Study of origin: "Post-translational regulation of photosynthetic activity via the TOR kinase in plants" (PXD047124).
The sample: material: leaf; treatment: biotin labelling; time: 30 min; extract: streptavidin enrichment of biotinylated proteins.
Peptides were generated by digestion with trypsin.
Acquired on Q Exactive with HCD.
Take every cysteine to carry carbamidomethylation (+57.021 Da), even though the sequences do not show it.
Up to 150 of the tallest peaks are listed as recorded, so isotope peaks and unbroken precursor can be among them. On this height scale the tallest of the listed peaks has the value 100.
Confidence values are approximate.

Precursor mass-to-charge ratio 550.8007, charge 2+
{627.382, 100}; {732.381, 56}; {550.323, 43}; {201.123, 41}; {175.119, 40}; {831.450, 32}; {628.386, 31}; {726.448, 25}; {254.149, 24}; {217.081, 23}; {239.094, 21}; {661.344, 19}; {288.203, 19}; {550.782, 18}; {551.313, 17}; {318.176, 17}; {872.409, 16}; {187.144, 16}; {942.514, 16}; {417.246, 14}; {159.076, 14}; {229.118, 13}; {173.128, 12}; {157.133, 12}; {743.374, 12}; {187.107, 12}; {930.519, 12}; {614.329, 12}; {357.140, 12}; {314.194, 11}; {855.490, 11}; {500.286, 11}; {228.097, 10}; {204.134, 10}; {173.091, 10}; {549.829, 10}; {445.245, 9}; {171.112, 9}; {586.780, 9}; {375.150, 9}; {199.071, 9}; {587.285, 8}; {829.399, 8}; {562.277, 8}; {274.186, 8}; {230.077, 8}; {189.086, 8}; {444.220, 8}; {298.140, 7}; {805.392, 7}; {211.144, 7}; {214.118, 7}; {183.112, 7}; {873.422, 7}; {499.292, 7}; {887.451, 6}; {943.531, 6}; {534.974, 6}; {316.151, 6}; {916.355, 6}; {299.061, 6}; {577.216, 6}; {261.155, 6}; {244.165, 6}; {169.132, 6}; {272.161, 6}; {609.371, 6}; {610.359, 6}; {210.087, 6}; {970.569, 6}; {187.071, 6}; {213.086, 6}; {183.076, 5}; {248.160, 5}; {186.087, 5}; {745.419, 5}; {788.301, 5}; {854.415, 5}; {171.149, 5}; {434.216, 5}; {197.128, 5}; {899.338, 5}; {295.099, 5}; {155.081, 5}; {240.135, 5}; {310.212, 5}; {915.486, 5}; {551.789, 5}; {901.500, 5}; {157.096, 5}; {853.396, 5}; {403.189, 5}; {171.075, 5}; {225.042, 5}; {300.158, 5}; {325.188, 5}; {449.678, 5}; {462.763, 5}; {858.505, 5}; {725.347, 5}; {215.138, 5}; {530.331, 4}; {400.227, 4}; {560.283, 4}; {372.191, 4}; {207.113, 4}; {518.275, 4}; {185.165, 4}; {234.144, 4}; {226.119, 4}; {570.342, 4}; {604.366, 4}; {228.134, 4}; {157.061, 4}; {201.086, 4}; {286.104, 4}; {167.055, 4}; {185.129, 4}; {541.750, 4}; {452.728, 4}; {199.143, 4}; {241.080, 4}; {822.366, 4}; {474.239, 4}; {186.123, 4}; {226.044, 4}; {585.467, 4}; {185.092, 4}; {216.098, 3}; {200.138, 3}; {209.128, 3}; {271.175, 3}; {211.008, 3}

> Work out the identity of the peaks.
y2 +NK (261.155); y3 +G (318.176); y4 +V (417.246); y5 +L (530.331); y6 +P (627.382); y6^2+ (314.194); y7 +V (726.448); y8 +E (855.490); y9 +S (942.514); b2 +AS (159.076); b4 +SE (375.150); y6-17 (610.359); y9-18^2+ (462.763); b3-18 (228.097); b4-18 (357.140); int. SEV-18 (298.140); int. VPL (310.212); int. SEV (316.151); y6 isotope (628.386)

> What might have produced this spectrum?
ASSEVPLVGNK [near certain]

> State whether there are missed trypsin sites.
Zero.